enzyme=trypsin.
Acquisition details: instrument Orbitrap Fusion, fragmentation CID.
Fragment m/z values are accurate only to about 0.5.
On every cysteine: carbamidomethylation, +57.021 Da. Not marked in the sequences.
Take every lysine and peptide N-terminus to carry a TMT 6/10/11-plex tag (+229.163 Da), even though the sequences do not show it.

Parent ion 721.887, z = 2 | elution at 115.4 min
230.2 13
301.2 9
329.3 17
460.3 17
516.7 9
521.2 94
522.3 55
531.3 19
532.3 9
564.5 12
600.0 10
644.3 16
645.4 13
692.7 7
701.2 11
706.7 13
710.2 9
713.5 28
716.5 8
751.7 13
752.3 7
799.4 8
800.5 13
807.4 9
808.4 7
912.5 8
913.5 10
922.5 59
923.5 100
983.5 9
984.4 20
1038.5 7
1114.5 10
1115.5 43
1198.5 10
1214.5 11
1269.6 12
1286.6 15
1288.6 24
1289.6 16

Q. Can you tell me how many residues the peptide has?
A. It contains 10 residues.

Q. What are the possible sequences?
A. VMALYDFQAR (0.99)

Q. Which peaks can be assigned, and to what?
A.
ion	m/z
y4	521.2
y6	799.4
y7	912.5
y8	983.5
y9	1114.5
b1	329.3
b2	460.3
b3	531.3
b4	644.3
b5	807.4
b6	922.5
a1	301.2
b3 13C	532.3

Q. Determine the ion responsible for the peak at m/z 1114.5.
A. The signal at m/z 1114.5 is annotated y9: the last 9 residues (MALYDFQAR), charge 1+.